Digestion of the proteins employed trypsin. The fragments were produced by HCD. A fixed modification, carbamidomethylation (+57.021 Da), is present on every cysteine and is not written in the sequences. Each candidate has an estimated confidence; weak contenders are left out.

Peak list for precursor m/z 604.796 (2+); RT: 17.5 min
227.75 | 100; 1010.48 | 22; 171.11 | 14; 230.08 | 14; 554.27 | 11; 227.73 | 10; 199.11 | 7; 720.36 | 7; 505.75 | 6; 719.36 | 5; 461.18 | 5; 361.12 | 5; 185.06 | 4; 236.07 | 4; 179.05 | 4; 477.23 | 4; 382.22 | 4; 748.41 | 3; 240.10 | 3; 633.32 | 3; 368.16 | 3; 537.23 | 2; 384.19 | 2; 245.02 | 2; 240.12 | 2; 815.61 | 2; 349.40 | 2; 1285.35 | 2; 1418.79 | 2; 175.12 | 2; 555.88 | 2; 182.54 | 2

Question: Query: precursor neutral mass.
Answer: The neutral mass is 1207.577 Da, from (m/z − 1.00728) × 2.

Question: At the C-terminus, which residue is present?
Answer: Cysteine [C].

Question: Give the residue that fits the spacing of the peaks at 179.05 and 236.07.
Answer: The match is glycine (G): gap 57.02, residue mass 57.02.

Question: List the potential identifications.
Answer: TPPQRPAPQGC, probability 99%

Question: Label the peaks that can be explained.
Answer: 171.11 = a_2 | 179.05 = y_1 | 199.11 = b_2 | 236.07 = y_2 | 382.22 = internal PQR | 461.18 = y_4 | 505.75 = y_9 2+ | 554.27 = y_10 2+ | 748.41 = b_7 | 1010.48 = y_9

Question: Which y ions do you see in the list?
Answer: y1, y2, y4, y9 and y10.

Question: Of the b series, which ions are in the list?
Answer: b2 and b7.

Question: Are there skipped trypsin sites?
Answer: Zero.